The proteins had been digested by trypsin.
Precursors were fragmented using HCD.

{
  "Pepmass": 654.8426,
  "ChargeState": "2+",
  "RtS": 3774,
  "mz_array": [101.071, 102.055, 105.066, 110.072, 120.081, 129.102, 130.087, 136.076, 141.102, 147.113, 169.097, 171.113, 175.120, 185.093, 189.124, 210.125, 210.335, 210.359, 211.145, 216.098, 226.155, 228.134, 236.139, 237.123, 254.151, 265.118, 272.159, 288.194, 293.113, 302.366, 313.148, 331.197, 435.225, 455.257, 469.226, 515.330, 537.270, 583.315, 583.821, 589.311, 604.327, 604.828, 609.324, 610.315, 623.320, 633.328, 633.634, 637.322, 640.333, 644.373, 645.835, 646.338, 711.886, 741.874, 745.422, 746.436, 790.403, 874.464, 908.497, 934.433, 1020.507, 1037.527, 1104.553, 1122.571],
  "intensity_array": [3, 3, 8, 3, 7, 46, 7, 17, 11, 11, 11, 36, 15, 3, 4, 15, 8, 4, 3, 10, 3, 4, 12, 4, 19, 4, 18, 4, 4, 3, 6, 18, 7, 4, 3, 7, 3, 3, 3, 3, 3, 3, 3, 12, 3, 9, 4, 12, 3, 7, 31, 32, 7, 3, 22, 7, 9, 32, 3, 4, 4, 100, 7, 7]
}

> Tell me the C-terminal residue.
That is arginine (R).

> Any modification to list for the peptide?
Affirmative: acetylation on the N-terminus.

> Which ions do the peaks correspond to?
y1 +R	175.120
y4 +LNL	515.330
y5 +E	644.373
y6 +T	745.422
y7 +E	874.464
y8 +Y	1037.527
y9²⁺ +K	583.315
b2 +(+42.01)-TK	272.159
b3 +Y	435.225
y8-NH3	1020.507
b2-H2O	254.151
prec-H2O²⁺	645.835
internal LN	228.134
internal YE-CO	265.118
internal YE	293.113
imm E	102.055
imm Y	136.076
y9²⁺ iso1	583.821
prec-H2O²⁺ iso1	646.338

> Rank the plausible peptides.
(+42.01)-TKYETELNLR
Certainty: 99%

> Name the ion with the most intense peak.
mz=1037.527; ion=y8; description=the last 8 residues (YETELNLR), charge 1+

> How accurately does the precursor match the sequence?
The deviation from the calculated m/z of 654.8433 is -1.1 ppm.

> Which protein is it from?
Keratin, type I cytoskeletal 14 (KRT14, P02533), residues 202 to 211.

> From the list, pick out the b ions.
b2 and b3.